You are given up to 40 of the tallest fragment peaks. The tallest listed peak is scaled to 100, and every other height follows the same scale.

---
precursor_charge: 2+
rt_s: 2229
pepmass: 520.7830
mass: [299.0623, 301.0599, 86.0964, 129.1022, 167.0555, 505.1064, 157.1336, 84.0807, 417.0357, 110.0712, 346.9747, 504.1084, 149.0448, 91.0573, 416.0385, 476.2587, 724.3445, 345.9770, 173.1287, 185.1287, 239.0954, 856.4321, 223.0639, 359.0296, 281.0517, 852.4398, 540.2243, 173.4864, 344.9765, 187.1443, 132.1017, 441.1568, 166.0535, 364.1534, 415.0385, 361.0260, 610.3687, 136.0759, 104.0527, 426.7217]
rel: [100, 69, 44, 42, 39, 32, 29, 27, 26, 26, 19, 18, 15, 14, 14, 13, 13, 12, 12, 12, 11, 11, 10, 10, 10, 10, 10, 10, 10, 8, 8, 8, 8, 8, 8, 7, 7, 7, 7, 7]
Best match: ALMDHGVKVA (confidence 99%)
PTMs: none
Molecular formula: C45H77N13O13S
Calculated mass: 1039.5485 Da
Precursor mass error: +2.9 ppm
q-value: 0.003
Residues the ladder does not order: A1-L2, M3-D4, H5-V7
Peak identities: 86.0964 -> imm L/I; 157.1336 -> a2; 84.0807 -> imm K-NH3; 110.0712 -> imm H; 476.2587 -> b9++; 724.3445 -> b7; 185.1287 -> b2; 856.4321 -> y8; 852.4398 -> b8; 441.1568 -> internal MDHG; 610.3687 -> y6; 104.0527 -> imm M; 426.7217 -> b8++

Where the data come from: The origin of the sample is Homo sapiens. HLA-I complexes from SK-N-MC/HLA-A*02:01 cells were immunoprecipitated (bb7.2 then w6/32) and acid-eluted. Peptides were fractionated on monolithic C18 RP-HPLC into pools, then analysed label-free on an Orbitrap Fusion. Sample details: run type: fraction series; strain: SK-N-MC expressing HLA-A*02:01; material: cells; health: Ewing sarcoma; treatment: interferon gamma; dose: 100 IU/mL; time: 24 h; extract: HLA class I peptides (bb7.2 immunoprecipitation); fraction: 4. Note that the peptides were measured with no protease digestion. Spectra from Orbitrap Fusion, fragmentation method HCD.